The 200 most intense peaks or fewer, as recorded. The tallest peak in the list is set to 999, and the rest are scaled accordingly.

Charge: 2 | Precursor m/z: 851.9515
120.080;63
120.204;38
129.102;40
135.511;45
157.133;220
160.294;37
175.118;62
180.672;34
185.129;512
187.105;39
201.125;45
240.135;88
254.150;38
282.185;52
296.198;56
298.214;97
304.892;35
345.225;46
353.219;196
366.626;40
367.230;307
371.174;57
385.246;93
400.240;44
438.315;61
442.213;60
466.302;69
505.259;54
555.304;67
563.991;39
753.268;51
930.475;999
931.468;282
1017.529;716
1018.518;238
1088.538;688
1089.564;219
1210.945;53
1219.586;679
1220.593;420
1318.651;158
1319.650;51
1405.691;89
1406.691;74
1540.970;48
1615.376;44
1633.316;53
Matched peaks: 175.118 y1, 345.225 y3, 505.259 y4, 930.475 y8, 1017.529 y9, 1088.538 y10, 1219.586 y11, 1318.651 y12, 1405.691 y13, 185.129 b2, 298.214 b3, 385.246 b4, 367.230 b4-H2O, 466.302 b5-H2O, 157.133 a2, 201.125 LS internal, 1220.593 y11 iso1, 1319.650 y12 iso1, 1406.691 y13 iso1
Matches:
1. ALLSVMASPQSLC[+57.0215]GLR (near certain, 99%)
Chemical formula: C72H127N21O22S2
Calculated monoisotopic mass: 1701.8906 Da
Bonds covered: 10 of 15
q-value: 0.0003

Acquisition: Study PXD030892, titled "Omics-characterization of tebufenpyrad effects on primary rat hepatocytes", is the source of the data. The sample under study is from Rattus norvegicus. Recorded for this sample: treatment: vehicle (DMSO); dose: 0 µM (1% DMSO); time: 24 h. enzyme=trypsin. Instrument | Q Exactive.